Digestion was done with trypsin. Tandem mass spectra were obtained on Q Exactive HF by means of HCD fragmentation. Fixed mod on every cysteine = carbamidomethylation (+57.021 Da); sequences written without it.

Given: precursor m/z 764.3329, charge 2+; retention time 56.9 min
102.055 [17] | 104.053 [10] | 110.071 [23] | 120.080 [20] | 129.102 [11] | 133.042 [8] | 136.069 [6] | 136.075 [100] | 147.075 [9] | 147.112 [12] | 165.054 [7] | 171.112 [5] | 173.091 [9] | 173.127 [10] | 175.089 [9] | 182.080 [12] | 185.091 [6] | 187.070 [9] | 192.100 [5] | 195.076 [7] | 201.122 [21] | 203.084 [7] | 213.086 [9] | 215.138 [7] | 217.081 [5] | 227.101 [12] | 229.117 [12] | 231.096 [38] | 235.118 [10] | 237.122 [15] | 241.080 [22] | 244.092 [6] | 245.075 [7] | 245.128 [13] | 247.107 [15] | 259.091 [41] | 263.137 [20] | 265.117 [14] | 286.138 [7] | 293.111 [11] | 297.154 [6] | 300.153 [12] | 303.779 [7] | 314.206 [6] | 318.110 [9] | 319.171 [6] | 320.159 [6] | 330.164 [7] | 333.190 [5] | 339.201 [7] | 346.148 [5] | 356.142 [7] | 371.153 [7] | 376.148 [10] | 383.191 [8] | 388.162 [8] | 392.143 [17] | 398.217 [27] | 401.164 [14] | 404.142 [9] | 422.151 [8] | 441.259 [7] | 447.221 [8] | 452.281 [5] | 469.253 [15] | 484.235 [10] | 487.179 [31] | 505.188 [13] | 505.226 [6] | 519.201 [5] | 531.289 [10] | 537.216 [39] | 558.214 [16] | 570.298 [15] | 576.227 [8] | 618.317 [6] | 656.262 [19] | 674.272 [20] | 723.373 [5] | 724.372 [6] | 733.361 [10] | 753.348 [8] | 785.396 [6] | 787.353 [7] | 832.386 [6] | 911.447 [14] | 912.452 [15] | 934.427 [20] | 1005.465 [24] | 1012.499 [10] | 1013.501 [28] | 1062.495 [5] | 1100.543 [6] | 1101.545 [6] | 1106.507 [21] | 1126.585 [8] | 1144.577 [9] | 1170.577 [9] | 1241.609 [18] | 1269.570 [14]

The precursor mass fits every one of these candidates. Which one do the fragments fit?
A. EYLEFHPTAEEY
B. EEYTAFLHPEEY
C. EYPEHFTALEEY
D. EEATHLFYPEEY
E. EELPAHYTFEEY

Choose B, EEYTAFLHPEEY. Matched fragment ions of the b and y series: 2 for A, 10 for B, 5 for C, 4 for D and 3 for E.

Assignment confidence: firm, 99%
Interpreted peaks: 182.08 y1 | 537.22 y4 | 674.27 y5 | 787.35 y6 | 934.43 y7 | 1005.47 y8 | 1106.51 y9 | 1269.57 y10 | 259.09 b2 | 422.15 b3 | 293.11 y2-H2O | 519.20 y4-H2O | 656.26 y5-H2O | 241.08 b2-H2O | 404.14 b3-H2O | 505.19 b4-H2O | 576.23 b5-H2O | 102.06 a1 | 231.10 a2 | 320.16 internal TAF | 356.14 internal PEE | 398.22 internal FLH | 469.25 internal AFLH | 110.07 imm(H) | 120.08 imm(F) | 136.08 imm(Y)